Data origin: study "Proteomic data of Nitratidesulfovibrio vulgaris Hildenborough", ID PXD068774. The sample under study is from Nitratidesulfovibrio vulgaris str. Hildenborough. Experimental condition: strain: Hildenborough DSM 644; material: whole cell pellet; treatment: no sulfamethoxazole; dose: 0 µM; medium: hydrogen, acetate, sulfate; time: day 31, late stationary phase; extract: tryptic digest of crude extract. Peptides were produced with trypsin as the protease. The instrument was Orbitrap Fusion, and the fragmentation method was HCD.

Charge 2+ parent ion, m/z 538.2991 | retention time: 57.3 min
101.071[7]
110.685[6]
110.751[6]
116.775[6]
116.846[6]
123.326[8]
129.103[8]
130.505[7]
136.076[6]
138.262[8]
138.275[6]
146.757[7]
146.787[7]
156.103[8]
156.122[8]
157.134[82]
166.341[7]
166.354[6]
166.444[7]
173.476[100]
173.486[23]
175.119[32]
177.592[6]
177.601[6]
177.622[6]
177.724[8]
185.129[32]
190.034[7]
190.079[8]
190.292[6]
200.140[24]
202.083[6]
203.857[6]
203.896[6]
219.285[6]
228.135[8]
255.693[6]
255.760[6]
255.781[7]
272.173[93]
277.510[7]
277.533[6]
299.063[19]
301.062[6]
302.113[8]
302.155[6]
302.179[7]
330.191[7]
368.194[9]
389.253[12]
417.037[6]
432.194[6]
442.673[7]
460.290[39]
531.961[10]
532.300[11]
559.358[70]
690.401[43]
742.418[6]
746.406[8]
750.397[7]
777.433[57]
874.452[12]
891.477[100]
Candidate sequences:
#1 ALNSMVATLR	99%
Elemental formula: C45H82N14O14S
Calculated monoisotopic mass: 1074.5856 Da
Precursor mass error: -1.8 ppm
Matched intensity: 50%
Backbone bonds with an ion: 7 of 9
Source protein: Methyl-accepting chemotaxis protein, putative (DVU_3035, Q726S1)
Organism: Nitratidesulfovibrio vulgaris
Measured neutral mass: 1074.584 Da
Peak labels:
101.071[7] <n/a>
110.685[6] <n/a>
110.751[6] <n/a>
116.775[6] <n/a>
116.846[6] <n/a>
123.326[8] <n/a>
129.103[8] <n/a>
130.505[7] <n/a>
136.076[6] <n/a>
138.262[8] <n/a>
138.275[6] <n/a>
146.757[7] <n/a>
146.787[7] <n/a>
156.103[8] <n/a>
156.122[8] <n/a>
157.134[82] <a2>
166.341[7] <n/a>
166.354[6] <n/a>
166.444[7] <n/a>
173.476[100] <n/a>
173.486[23] <n/a>
175.119[32] <y1>
177.592[6] <n/a>
177.601[6] <n/a>
177.622[6] <n/a>
177.724[8] <n/a>
185.129[32] <b2>
190.034[7] <n/a>
190.079[8] <n/a>
190.292[6] <n/a>
200.140[24] <internal LN-CO>
202.083[6] <internal NS>
203.857[6] <n/a>
203.896[6] <n/a>
219.285[6] <n/a>
228.135[8] <internal LN>
255.693[6] <n/a>
255.760[6] <n/a>
255.781[7] <n/a>
272.173[93] <n/a>
277.510[7] <n/a>
277.533[6] <n/a>
299.063[19] <n/a>
301.062[6] <n/a>
302.113[8] <n/a>
302.155[6] <internal MVA>
302.179[7] <n/a>
330.191[7] <n/a>
368.194[9] <b4-H2O>
389.253[12] <y3>
417.037[6] <n/a>
432.194[6] <internal NSMV>
442.673[7] <n/a>
460.290[39] <y4>
531.961[10] <n/a>
532.300[11] <n/a>
559.358[70] <y5>
690.401[43] <y6>
742.418[6] <n/a>
746.406[8] <n/a>
750.397[7] <n/a>
777.433[57] <y7>
874.452[12] <y8-NH3>
891.477[100] <y8>